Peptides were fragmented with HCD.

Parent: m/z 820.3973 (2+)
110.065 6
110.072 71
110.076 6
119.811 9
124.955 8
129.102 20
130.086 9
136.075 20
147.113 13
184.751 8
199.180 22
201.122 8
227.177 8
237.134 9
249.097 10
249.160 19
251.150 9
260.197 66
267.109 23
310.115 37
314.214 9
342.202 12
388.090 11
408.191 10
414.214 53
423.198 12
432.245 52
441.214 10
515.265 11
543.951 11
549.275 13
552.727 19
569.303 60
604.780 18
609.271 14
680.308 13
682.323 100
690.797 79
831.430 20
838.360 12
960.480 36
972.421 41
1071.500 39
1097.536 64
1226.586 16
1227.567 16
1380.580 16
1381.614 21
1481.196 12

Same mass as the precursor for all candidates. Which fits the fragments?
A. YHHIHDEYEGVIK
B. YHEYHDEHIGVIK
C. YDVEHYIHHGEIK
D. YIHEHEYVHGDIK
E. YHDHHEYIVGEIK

Answer: D

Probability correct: 99%
Ions assigned:
imm. H: 110.072
y1-18: 129.102
y1-17: 130.086
imm. Y: 136.075
y1: 147.113
internal-VH: 237.134
internal-HE-18: 249.097
a2: 249.160
internal-IH: 251.150
y2: 260.197
internal-HE: 267.109
internal-HGD: 310.115
b3: 414.214
internal-HGDI: 423.198
y4: 432.245
y9^2: 549.275
y5: 569.303
b9^2: 604.780
b5: 680.308
y11^2: 682.323
b11^2: 690.797
y7: 831.430
y8: 960.480
b7: 972.421
b8: 1071.500
y9: 1097.536
y10: 1226.586
b11: 1380.580